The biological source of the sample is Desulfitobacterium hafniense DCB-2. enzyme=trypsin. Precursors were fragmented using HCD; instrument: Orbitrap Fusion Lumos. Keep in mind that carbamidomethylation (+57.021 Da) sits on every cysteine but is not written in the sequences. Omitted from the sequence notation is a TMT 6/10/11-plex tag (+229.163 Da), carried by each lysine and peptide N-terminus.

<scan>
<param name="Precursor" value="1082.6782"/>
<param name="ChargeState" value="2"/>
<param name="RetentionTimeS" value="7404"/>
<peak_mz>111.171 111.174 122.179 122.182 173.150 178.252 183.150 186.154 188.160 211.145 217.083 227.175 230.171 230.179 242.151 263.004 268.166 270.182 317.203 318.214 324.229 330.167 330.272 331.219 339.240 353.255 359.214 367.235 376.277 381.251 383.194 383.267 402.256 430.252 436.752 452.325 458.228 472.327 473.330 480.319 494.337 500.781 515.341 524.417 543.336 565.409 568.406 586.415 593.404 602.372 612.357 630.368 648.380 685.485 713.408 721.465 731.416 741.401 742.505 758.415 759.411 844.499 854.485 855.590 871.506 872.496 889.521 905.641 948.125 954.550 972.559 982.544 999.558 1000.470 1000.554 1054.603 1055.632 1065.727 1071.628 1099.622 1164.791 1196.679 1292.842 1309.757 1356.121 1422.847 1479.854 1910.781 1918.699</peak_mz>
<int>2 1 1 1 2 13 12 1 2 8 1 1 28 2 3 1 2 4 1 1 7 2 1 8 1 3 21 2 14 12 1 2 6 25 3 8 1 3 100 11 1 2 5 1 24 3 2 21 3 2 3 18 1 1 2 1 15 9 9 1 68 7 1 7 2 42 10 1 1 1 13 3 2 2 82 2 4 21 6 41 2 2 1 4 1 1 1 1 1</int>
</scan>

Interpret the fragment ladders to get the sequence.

The 2+ precursor at m/z 1082.6782 corresponds to a neutral mass of 2163.342 Da.

y ions in order from the C-terminus, measured from water plus a proton (19.018):
y1 376.277: +357.259 = K(+229.16)
y2 473.330: +97.053 = P
y3 586.415: +113.085 = L/I
y4 685.485: +99.070 = V
y5 742.505: +57.020 = G
y6 855.590: +113.085 = L/I
y8 1065.727: +210.137 = perhaps L/I + P (order unknown)
y9 1164.791: +99.064 = V
Gap from the last y ion to MH+: 999.56 = a gap, left open

Starting from a proton (1.007), the b series reads from the N-terminus:
b1 359.214: +358.207 = E with the terminal +229.16
b2 430.252: +71.038 = A
b3 543.336: +113.084 = L/I
b4 630.368: +87.032 = S
b5 759.411: +129.043 = E
b6 872.496: +113.085 = L/I
b7 1000.554: +128.058 = Q
b8 1099.622: +99.068 = V
b9 1196.679: +97.057 = P
b10 1309.757: +113.078 = L/I
b11 1422.847: +113.090 = L/I

The match is EALSEIQVPILGVLPK (calculated mass 2163.328 Da). The mass differences alone cannot distinguish L from I.

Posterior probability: 99%
Ion assignments: 183.15 -> int PI-CO, 211.15 -> int PI, 217.08 -> int SE, 227.18 -> int IL, 230.17 -> cleaved tag, 242.15 -> int IQ, 270.18 -> int LGV, 324.23 -> int PIL, 330.17 -> int LSE, 331.22 -> a1, 359.21 -> b1, 367.24 -> int GVLP, 376.28 -> y1, 381.25 -> int PILG, 383.27 -> int ILGV, 402.26 -> a2, 430.25 -> b2, 458.23 -> int SEIQ, 473.33 -> y2, 480.32 -> int PILGV, 515.34 -> a3, 543.34 -> b3, 568.41 -> y3-H2O, 586.42 -> y3, 593.40 -> int PILGVL, 602.37 -> a4, 612.36 -> b4-H2O, 630.37 -> b4, 685.49 -> y4, 731.42 -> a5, 741.40 -> b5-H2O, 742.51 -> y5, 759.41 -> b5, 844.50 -> a6, 854.49 -> b6-H2O, 855.59 -> y6, 872.50 -> b6, 972.56 -> a7, 982.54 -> b7-H2O, 1000.55 -> b7, 1065.73 -> y8, 1071.63 -> a8, 1099.62 -> b8, 1164.79 -> y9, 1196.68 -> b9, 1309.76 -> b10, 1422.85 -> b11